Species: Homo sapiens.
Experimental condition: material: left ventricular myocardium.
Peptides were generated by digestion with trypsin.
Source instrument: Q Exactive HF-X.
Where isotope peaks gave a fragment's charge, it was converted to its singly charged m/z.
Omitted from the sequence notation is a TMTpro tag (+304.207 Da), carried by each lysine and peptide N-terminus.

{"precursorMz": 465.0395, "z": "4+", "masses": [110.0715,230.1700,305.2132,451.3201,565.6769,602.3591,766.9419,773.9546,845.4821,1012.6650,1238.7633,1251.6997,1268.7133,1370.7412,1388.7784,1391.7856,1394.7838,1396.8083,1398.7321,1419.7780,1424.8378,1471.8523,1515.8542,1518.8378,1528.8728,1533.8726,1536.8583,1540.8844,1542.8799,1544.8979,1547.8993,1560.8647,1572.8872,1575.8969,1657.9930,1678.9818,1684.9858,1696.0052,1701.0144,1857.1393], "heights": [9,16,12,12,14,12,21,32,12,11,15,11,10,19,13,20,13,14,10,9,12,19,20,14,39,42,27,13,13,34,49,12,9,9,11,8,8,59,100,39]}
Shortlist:
* RGTPEKEK, 0.90
Modified residues: only the fixed ones
Calculated monoisotopic mass: 1856.1301 Da
Precursor mass error: -0.7 ppm
Bond coverage: 3 of 7
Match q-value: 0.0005
Protein match: Sorbin and SH3 domain-containing protein 2 (SORBS2, O94875)
Precursor neutral mass: 1856.129 Da
Labelled peaks:
mz,ion
451.3201,y1
1012.6650,y3
1238.7633,y5
845.4821,b5
602.3591,b3-NH3
1857.1393,p
305.2132,whole tag